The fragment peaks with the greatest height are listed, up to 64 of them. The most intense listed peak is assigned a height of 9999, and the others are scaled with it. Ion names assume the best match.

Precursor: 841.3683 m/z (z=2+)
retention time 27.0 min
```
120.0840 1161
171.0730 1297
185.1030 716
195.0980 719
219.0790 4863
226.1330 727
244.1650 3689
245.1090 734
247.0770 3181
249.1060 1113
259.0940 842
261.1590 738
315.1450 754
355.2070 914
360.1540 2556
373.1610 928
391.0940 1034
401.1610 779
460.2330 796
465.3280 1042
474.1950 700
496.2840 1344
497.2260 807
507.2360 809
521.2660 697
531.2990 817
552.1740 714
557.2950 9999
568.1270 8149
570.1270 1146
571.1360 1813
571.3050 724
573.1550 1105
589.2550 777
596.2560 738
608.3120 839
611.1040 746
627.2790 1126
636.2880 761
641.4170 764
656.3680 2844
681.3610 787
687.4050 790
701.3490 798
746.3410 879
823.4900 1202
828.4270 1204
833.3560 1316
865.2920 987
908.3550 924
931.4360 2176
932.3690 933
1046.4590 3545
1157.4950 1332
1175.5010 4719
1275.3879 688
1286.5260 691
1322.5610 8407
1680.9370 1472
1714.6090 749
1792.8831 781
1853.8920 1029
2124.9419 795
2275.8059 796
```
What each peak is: 120.0840 imm(F), 219.0790 a2, 244.1650 y2, 247.0770 b2, 261.1590 int(IF), 355.2070 y3-H2O, 360.1540 b3, 391.0940 int(DCGD), 460.2330 y4, 507.2360 b4, 557.2950 y5, 636.2880 b5, 656.3680 y6, 828.4270 y8, 931.4360 y9, 1046.4590 y10, 1157.4950 y11-H2O, 1175.5010 y11, 1322.5610 y12
Possible identities:
- DMIFEDCGDVPSEPK, 0.99
Mods: none
Mass error: +12.4 ppm
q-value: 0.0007
From protein: Sodium/potassium-transporting ATPase subunit beta-1 (ATP1B1, P05026)
Protein's organism: Homo sapiens
Observed mass: 1680.722 Da

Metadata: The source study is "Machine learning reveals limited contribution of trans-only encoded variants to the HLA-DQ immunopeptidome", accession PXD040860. The sample material stems from Homo sapiens. Recorded for this sample: run type: fraction series; strain: IHW09063; material: HLA-homozygous B lymphoblastoid cells; medium: RPMI with 15% fetal bovine serum and sodium pyruvate; extract: HLA-DQ-bound peptides (SPVL3 antibody affinity eluate); fraction: RP-HPLC fraction 21. The peptides went into the measurement without being digested by a protease. MS/MS acquired on TripleTOF 5600.